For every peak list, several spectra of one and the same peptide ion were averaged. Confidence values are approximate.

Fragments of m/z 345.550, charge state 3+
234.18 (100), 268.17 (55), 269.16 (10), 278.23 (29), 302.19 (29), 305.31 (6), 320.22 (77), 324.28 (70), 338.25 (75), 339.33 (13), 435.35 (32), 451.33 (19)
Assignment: ALLHSVPIGK
Reliability: weak
Could also be: nothing close
Interpreted peaks:
b4	435.35
b6-H2O^2+	302.19

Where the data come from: Sample from Zea mays. MS/MS fragmentation: HCD. Fragment tolerance: 0.5 m/z.